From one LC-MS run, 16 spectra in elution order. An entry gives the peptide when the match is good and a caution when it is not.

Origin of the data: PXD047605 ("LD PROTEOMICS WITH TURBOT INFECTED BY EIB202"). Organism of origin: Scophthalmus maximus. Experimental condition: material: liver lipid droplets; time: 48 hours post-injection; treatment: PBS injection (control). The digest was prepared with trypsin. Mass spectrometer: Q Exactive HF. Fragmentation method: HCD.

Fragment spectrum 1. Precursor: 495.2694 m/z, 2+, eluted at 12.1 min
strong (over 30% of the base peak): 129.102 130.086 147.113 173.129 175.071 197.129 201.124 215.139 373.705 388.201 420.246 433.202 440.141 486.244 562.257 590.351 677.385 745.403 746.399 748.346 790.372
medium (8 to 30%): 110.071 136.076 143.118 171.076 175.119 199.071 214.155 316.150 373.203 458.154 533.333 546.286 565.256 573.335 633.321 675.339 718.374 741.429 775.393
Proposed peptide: ESSLNQLAK (confidence 90%)
Modified residues: none; Intensity explained: 16%; Precursor neutral mass: 988.524 Da
Peak labels:
- 147.113: y1
- 573.335: y5
- 129.102: y1-H2O
- 130.086: y1-NH3
- 201.124: y2-NH3
- 199.071: b2-H2O
Another precursor seems to contribute: SIDLGGGESR (2+), giving y1 175.119, b3 316.150, y6 562.257, y7 675.339, y8 790.372

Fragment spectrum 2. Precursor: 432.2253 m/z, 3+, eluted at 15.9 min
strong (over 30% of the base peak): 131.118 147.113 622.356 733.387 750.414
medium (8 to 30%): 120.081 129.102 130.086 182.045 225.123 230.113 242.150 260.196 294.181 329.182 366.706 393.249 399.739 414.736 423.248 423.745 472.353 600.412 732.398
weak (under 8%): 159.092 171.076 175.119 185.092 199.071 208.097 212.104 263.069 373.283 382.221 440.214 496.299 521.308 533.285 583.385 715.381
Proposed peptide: QTPTGWQLAHR (confidence 60%) / TQNAVEVTGTFK (confidence 10%)
Different peptides fit this precursor.
Precursor neutral mass: 1293.654 Da
Peak labels, taking the likeliest candidate:
- 175.119: y1
- 496.299: y4
- 533.285: y9++
- 230.113: b2
- 212.104: b2-H2O
- 159.092: imm. W

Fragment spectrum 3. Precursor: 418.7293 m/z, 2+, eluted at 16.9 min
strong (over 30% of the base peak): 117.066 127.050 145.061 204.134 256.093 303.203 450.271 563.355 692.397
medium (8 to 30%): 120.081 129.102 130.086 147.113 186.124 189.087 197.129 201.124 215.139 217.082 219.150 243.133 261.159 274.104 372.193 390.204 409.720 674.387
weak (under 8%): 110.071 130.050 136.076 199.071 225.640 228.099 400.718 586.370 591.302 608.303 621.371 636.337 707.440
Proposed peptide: GSEIFVGK (confidence 99%)
Modified residues: none; Intensity explained: 89%; Precursor neutral mass: 835.444 Da
Peak labels:
- 147.113: y1
- 204.134: y2
- 303.203: y3
- 450.271: y4
- 225.640: y4++
- 563.355: y5
- 692.397: y6
- 145.061: b2
- 274.104: b3
- 129.102: y1-H2O
- 130.086: y1-NH3
- 186.124: y2-H2O
- 674.387: y6-H2O
- 127.050: b2-H2O
- 256.093: b3-H2O
- 117.066: a2
- 409.720: parent-H2O++
- 189.087: internal-SE-CO
- 199.071: internal-SE-H2O
- 215.139: internal-EI-CO
- 217.082: internal-SE
- 243.133: internal-EI
- 261.159: internal-IF
- 372.193: internal-EIF-H2O
- 390.204: internal-EIF
- 120.081: imm. F

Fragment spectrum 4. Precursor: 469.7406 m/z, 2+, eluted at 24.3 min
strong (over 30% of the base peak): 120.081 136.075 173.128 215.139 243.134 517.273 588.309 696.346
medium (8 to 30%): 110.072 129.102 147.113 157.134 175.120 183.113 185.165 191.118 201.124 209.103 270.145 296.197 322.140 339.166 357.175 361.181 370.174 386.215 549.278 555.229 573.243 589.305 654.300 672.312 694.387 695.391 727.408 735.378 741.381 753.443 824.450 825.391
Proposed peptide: LEFYPNR (confidence 99%)
Modified residues: none; Intensity explained: 41%; Precursor neutral mass: 937.467 Da
Peak labels:
- 175.120: y1
- 386.215: y3
- 549.278: y4
- 696.346: y5
- 825.391: y6
- 243.134: b2
- 215.139: a2
- 120.081: imm. F
- 136.075: imm. Y

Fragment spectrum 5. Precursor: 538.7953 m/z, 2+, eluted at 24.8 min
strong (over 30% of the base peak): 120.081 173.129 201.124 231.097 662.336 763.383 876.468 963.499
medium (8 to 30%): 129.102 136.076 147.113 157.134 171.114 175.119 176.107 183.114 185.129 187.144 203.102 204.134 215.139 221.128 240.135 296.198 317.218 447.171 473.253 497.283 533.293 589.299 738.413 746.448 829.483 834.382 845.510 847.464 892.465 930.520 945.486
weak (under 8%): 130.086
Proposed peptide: LSLTESEIGK (confidence 99%)
Modified residues: none; Intensity explained: 71%; Precursor neutral mass: 1075.576 Da
Peak labels:
- 147.113: y1
- 204.134: y2
- 317.218: y3
- 533.293: y5
- 662.336: y6
- 763.383: y7
- 876.468: y8
- 963.499: y9
- 201.124: b2
- 129.102: y1-H2O
- 130.086: y1-NH3
- 945.486: y9-H2O
- 183.114: b2-H2O
- 296.198: b3-H2O
- 173.129: a2
- 171.114: internal-IG
- 187.144: internal-LT-CO
- 203.102: internal-TE-CO
- 215.139: internal-LT
- 231.097: internal-TE
- 447.171: internal-TESE

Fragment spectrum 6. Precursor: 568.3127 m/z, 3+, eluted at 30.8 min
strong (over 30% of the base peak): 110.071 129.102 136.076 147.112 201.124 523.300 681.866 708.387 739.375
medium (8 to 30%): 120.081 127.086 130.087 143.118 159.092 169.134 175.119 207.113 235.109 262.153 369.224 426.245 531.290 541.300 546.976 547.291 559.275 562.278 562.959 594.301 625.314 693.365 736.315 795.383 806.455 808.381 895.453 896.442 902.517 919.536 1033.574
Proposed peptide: SQGAHLVLLNM[Oxidation]PGPPR (confidence 90%)
Modified residues: oxidation on M11; Intensity explained: 33%; Precursor neutral mass: 1701.916 Da
Peak labels:
- 175.119: y1
- 369.224: y3
- 426.245: y4
- 523.300: y5
- 262.153: y5++
- 594.301: b6
- 693.365: b7
- 806.455: b8
- 919.536: b9
- 1033.574: b10
- 902.517: b9-NH3
- 546.976: parent-CH4SO+++
- 110.071: imm. H

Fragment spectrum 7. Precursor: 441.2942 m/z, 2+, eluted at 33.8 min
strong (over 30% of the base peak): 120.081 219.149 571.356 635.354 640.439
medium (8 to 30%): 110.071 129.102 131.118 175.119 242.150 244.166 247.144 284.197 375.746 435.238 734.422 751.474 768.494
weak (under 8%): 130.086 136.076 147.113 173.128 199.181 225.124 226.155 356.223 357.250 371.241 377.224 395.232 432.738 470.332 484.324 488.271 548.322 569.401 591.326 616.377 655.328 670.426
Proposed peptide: LIGQLLPK (confidence 90%)
Modified residues: none; Intensity explained: 16%; Precursor neutral mass: 880.574 Da
Peak labels:
- 147.113: y1
- 244.166: y2
- 357.250: y3
- 470.332: y4
- 768.494: y7
- 284.197: b3
- 129.102: y1-H2O
- 130.086: y1-NH3
- 226.155: y2-H2O
- 751.474: y7-NH3
- 395.232: b4-NH3
- 199.181: a2

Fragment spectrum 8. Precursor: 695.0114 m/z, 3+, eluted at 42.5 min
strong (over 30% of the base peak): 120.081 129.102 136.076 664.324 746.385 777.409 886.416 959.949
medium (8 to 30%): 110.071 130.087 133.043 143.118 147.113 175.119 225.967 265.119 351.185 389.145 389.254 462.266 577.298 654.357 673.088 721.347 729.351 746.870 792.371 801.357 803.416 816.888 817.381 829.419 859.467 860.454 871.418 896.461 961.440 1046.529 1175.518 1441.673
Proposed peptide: EYNALTEKDEILSDVTSR (confidence 90%)
Modified residues: none; Intensity explained: 29%; Precursor neutral mass: 2082.012 Da
Peak labels:
- 175.119: y1
- 462.266: y4
- 577.298: y5
- 664.324: y6
- 777.409: y7
- 746.870: y13++
- 803.416: y14++
- 389.145: b3-H2O
- 1175.518: b10-H2O
- 265.119: a2
- 136.076: imm. Y

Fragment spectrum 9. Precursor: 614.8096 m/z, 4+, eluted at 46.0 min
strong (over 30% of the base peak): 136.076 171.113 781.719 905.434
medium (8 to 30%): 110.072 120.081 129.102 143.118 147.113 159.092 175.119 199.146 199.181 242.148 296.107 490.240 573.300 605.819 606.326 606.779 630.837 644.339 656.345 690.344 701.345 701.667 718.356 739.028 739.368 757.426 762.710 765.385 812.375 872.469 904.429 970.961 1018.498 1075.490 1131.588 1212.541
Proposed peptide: IGALFRPDNFIHGNSGAGNNWAK (confidence 90%)
Modified residues: none; Intensity explained: 62%; Precursor neutral mass: 2455.209 Da
Peak labels:
- 147.113: y1
- 904.429: y9
- 1075.490: y11
- 1212.541: y12
- 606.779: y12++
- 701.345: y19+++
- 739.028: y20+++
- 762.710: y21+++
- 781.719: y22+++
- 171.113: b2
- 242.148: b3
- 1131.588: b10
- 129.102: y1-H2O
- 1018.498: b20-NH3++
- 143.118: a2
- 110.072: imm. H
- 120.081: imm. F
- 159.092: imm. W
- 739.368: y20+++ M+1
- 905.434: y9 M+1

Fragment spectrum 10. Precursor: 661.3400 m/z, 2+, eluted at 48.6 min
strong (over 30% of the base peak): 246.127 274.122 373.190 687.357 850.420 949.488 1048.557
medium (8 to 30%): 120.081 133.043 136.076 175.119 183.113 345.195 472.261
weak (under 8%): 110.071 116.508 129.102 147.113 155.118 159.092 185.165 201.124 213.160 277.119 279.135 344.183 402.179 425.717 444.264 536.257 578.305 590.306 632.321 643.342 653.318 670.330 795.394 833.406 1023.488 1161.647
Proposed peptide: C[Carbamidomethyl]LVVYPWTQR (confidence 99%)
Modified residues: carbamidomethylation on C1; Intensity explained: 88%; Precursor neutral mass: 1320.665 Da
Peak labels:
- 175.119: y1
- 590.306: y4
- 687.357: y5
- 344.183: y5++
- 850.420: y6
- 425.717: y6++
- 949.488: y7
- 1048.557: y8
- 1161.647: y9
- 274.122: b2
- 373.190: b3
- 472.261: b4
- 670.330: y5-NH3
- 133.043: a1
- 246.127: a2
- 345.195: a3
- 444.264: a4
- 185.165: internal-LV-CO
- 213.160: internal-LV
- 136.076: imm. Y
- 159.092: imm. W

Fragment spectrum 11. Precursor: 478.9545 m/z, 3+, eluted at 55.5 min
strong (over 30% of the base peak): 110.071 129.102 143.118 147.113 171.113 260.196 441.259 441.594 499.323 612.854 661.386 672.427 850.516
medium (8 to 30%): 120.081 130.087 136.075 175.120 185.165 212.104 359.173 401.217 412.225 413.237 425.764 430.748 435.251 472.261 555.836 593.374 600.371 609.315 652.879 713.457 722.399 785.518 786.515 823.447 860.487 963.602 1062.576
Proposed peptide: IPNFLHLTPAAIK (confidence 99%)
Modified residues: none; Intensity explained: 64%; Precursor neutral mass: 1433.842 Da
Peak labels:
- 147.113: y1
- 260.196: y2
- 499.323: y5
- 600.371: y6
- 713.457: y7
- 850.516: y8
- 425.764: y8++
- 963.602: y9
- 555.836: y10++
- 612.854: y11++
- 661.386: y12++
- 441.259: y12+++
- 472.261: b4
- 722.399: b6
- 129.102: y1-H2O
- 130.087: y1-NH3
- 652.879: y12-NH3++
- 212.104: internal-PN
- 359.173: internal-PNF
- 609.315: internal-PNFLH
- 110.071: imm. H
- 120.081: imm. F
- 441.594: y12+++ M+1

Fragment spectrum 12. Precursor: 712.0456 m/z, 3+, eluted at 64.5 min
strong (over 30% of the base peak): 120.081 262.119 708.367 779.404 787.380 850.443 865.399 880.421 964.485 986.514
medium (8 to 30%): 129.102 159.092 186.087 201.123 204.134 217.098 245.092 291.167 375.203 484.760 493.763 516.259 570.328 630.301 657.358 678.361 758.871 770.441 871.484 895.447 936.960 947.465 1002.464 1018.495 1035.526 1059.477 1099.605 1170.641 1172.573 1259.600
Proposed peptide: KIDNVSLTDIANAAGNFVSGK (confidence 99%)
Modified residues: none; Intensity explained: 54%; Precursor neutral mass: 2133.115 Da
Peak labels:
- 204.134: y2
- 291.167: y3
- 708.367: y7
- 779.404: y8
- 850.443: y9
- 964.485: y10
- 1035.526: y11
- 570.328: b5
- 657.358: b6
- 770.441: b7
- 871.484: b8
- 986.514: b9
- 493.763: b9++
- 1099.605: b10
- 1170.641: b11
- 678.361: b13++
- 129.102: y1-H2O
- 947.465: y10-NH3
- 1018.495: y11-NH3
- 484.760: b9-H2O++
- 186.087: internal-AN
- 201.123: internal-SL
- 120.081: imm. F
Another precursor seems to contribute: FNLWGGSLSLGHPFGATGC[Carbamidomethyl]R (3+), giving b2 262.119, b3 375.203, y8 865.399, y9 1002.464, y10 1059.477, y12 1259.600

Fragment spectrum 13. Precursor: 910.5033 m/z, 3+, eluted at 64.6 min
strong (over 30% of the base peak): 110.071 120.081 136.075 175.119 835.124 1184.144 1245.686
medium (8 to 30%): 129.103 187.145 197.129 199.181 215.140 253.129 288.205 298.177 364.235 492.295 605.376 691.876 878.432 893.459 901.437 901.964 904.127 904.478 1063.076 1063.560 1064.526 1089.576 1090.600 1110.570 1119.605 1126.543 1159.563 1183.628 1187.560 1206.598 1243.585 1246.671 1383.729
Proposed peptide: ILHQLTQEALSIHGVSDAIQLVSTR (confidence 90%)
Modified residues: none; Intensity explained: 50%; Precursor neutral mass: 2728.488 Da
Peak labels:
- 175.119: y1
- 1089.576: y10
- 1245.686: y12
- 691.876: y13++
- 1063.076: y20++
- 1119.605: y21++
- 1183.628: y22++
- 364.235: b3
- 492.295: b4
- 605.376: b5
- 1184.144: b22++
- 199.181: a2
- 187.145: internal-LT-CO
- 197.129: internal-LT-H2O
- 215.140: internal-LT
- 110.071: imm. H

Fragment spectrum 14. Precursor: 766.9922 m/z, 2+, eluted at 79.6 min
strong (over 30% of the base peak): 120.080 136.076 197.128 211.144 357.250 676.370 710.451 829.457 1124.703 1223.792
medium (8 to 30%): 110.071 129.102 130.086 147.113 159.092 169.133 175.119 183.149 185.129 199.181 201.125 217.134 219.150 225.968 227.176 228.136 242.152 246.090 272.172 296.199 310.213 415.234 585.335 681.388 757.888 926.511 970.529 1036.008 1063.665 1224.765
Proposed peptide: LPVVGSQIVGLLPLK (confidence 99%)
Modified residues: none; Intensity explained: 32%; Precursor neutral mass: 1531.970 Da
Peak labels:
- 147.113: y1
- 357.250: y3
- 1124.703: y11
- 710.451: y14++
- 211.144: b2
- 310.213: b3
- 681.388: b7
- 129.102: y1-H2O
- 130.086: y1-NH3
- 183.149: a2
- 296.199: internal-PVV

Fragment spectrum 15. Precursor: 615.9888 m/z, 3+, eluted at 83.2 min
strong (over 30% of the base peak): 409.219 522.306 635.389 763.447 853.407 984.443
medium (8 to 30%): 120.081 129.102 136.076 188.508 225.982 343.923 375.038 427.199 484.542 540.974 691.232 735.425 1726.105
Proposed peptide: SAEHTLVDMVQLLFSR (confidence 90%)
Modified residues: none; Intensity explained: 62%; Precursor neutral mass: 1844.945 Da
Peak labels:
- 409.219: y3
- 522.306: y4
- 635.389: y5
- 763.447: y6
- 853.407: b8
- 984.443: b9
- 120.081: imm. F

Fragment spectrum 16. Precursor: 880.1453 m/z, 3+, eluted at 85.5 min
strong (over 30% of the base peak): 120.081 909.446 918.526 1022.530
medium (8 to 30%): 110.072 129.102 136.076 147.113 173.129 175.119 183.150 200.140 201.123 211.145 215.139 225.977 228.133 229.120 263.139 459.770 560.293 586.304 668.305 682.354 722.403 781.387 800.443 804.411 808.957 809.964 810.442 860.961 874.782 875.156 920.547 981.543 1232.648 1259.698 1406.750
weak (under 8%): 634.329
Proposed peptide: NTDSHIIQIPLFNNLPVFLESVK (confidence 99%)
Modified residues: none; Intensity explained: 71%; Precursor neutral mass: 2637.414 Da
Peak labels:
- 147.113: y1
- 722.403: y6
- 918.526: y8
- 459.770: y8++
- 1259.698: y11
- 1406.750: y12
- 808.957: y14++
- 668.305: b6
- 781.387: b7
- 909.446: b8
- 1022.530: b9
- 560.293: b10++
- 1232.648: b11
- 804.411: b14++
- 860.961: b15++
- 129.102: y1-H2O
- 800.443: y14-NH3++
- 183.150: internal-IP-CO
- 200.140: internal-NL-CO
- 211.145: internal-IP
- 228.133: internal-NL
- 110.072: imm. H
- 120.081: imm. F